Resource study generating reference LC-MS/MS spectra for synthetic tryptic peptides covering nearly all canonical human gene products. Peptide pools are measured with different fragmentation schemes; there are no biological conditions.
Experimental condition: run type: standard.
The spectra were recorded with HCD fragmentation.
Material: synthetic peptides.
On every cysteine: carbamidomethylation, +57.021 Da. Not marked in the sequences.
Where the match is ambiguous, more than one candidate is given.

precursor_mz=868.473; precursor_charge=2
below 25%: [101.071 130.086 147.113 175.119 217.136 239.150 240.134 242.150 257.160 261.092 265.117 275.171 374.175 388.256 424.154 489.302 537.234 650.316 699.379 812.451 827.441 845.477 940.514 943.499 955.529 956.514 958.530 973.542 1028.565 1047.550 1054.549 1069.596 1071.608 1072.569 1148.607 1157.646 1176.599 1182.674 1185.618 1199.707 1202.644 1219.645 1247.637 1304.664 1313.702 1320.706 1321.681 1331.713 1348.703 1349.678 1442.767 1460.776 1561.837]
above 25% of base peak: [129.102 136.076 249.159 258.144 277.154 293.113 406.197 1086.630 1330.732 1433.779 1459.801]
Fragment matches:
147.113: y1 +K
275.171: y2 +Q
388.256: y3 +L
489.302: y4 +T
845.477: y7 +REA
973.542: y8 +Q
1086.630: y9 +L
1199.707: y10 +I
1330.732: y11 +M
1459.801: y12 +E
277.154: b2 +LY
406.197: b3 +E
537.234: b4 +M
650.316: b5 +I
1047.550: b8 +LQR
1176.599: b9 +E
1247.637: b10 +A
1348.703: b11 +T
129.102: y1-H2O
130.086: y1-NH3
257.160: y2-H2O
258.144: y2-NH3
955.529: y8-H2O
956.514: y8-NH3
1069.596: y9-NH3
1182.674: y10-NH3
1313.702: y11-NH3
1442.767: y12-NH3
249.159: a2
1148.607: a9
1219.645: a10
242.150: internal-LQ
261.092: internal-EM
265.117: internal-YE-CO
293.113: internal-YE
374.175: internal-EMI
424.154: internal-YEM
101.071: imm Q
136.076: imm Y
Peptide: LYEMILQREATLQK [near certain, 99%]
Modified residues: none; Molecular formula: C77H130N20O23S; Theoretical neutral mass: 1734.9338 Da; Bonds covered: 12 of 13; Order taken from the database: L1-Y2